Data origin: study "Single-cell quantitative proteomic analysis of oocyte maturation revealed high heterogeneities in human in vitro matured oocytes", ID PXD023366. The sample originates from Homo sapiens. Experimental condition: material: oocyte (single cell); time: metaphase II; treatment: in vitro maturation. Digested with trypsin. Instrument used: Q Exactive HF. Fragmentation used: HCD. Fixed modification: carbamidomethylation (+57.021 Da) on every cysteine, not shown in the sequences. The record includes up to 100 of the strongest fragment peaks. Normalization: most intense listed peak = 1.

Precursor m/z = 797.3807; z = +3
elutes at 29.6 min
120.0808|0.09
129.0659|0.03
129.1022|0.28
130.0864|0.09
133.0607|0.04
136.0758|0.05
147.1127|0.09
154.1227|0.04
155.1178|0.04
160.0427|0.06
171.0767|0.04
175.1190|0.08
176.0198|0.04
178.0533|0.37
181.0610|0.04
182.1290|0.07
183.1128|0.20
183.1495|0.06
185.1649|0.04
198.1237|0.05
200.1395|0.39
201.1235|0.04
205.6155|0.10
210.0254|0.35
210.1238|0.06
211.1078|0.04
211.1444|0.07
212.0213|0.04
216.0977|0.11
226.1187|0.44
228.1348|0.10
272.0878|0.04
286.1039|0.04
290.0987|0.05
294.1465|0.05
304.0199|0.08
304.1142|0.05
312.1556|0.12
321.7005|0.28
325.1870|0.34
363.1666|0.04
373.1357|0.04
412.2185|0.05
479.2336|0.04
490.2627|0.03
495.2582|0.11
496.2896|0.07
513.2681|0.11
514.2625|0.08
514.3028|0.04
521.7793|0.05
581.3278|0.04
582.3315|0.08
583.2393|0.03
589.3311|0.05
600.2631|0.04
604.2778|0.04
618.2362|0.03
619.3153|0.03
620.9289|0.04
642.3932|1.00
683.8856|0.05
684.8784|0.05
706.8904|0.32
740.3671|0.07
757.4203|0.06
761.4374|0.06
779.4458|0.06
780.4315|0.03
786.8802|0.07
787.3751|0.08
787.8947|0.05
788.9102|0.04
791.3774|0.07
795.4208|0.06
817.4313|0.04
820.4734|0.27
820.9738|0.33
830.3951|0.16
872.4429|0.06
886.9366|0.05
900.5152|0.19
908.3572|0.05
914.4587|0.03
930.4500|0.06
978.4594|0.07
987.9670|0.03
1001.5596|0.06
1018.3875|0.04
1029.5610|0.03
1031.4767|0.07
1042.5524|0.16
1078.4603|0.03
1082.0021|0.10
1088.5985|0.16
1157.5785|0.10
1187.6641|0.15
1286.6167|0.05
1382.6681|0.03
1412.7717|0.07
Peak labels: 147.11 y(1) +K, 642.39 y(5), 321.70 y(5)(2+), 757.42 y(6) +D, 872.44 y(7) +D, 1042.55 y(9) +GL, 521.78 y(9)(2+), 1157.58 y(10) +D, 1286.62 y(11) +E, 786.88 y(14)(2+) +GTQ, 830.40 y(15)(2+) +S, 886.94 y(16)(2+) +L, 930.45 y(17)(2+) +S, 987.97 y(18)(2+) +N[Deamidated], 1031.48 y(19)(2+) +S, 1082.00 y(20)(2+) +T, 228.13 b(2) +QV, 129.10 y(1)-H2O, 130.09 y(1)-NH3, 513.27 y(9)-NH3(2+), 210.12 b(2)-H2O, 211.11 b(2)-NH3, 312.16 b(3)-NH3, 600.26 b(6)-H2O, 200.14 a(2), 791.38 prec-H2O(3+), 272.09 int SN[Deamidated]S-H2O, 286.10 int TSN[Deamidated]-H2O, 290.10 int SN[Deamidated]S, 304.11 int TSN[Deamidated], 373.14 int QED, 496.29 int PRLE, 787.38 y(14)(2+)+i
Proposed sequence: QVTSN[Deamidated]SLSGTQEDGLDDPRLEK, 0.99
Mods: deamidation on N5; Calculated monoisotopic mass: 2389.1245 Da; Mass error: -1.8 ppm; Intensity explained: 40%; Precursor neutral mass: 2389.120 Da